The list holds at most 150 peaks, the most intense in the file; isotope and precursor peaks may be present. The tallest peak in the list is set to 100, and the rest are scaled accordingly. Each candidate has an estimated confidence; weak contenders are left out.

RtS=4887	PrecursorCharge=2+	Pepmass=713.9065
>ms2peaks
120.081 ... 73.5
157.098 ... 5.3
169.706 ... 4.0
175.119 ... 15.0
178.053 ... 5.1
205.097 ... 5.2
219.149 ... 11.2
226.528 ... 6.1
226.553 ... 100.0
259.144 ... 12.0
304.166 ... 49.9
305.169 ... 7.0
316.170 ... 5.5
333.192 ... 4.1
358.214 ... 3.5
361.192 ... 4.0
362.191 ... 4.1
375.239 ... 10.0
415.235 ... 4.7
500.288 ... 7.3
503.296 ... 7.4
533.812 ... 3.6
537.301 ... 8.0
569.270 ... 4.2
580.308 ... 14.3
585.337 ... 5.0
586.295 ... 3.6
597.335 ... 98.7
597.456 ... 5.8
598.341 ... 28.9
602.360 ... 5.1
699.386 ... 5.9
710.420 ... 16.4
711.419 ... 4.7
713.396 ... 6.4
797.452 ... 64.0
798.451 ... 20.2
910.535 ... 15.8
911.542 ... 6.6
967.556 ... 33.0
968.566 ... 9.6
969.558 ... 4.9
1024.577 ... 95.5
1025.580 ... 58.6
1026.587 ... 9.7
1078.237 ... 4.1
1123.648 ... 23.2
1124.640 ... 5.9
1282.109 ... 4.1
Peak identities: 120.081 (immonium F) | 157.098 (b2+) | 175.119 (y1+) | 205.097 (internal-GF) | 304.166 (b3+) | 305.169 (b3+ isotope) | 500.288 (y4+) | 580.308 (y5-NH3+) | 597.335 (y5+) | 598.341 (y5+ isotope) | 699.386 (b8-H2O+) | 710.420 (y6+) | 711.419 (y6+ isotope) | 797.452 (y7+) | 798.451 (y7+ isotope) | 910.535 (y8+) | 911.542 (y8+ isotope) | 967.556 (y9+) | 968.566 (y9+ isotope) | 1024.577 (b11+) | 1025.580 (b11+ isotope) | 1026.587 (b11+ 2nd isotope) | 1123.648 (b12+)
Leading candidate: VGFVGGLSIPPVER
Reliability: 0.99
Elemental formula: C66H107N17O18; Precursor error: +0.3 ppm; Share of listed intensity explained: 73%; Bonds covered: 11 of 13; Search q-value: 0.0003; Measured neutral mass: 1425.798 Da; Stretches of unproven order: V1-G2, V4-G5

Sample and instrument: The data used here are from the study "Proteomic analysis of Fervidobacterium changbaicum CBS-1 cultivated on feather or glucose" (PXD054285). This one is from Fervidobacterium changbaicum. Recorded for this sample: strain: CBS-1; genome: CP026721. Enzyme: trypsin. Recorded on Orbitrap Exploris 480.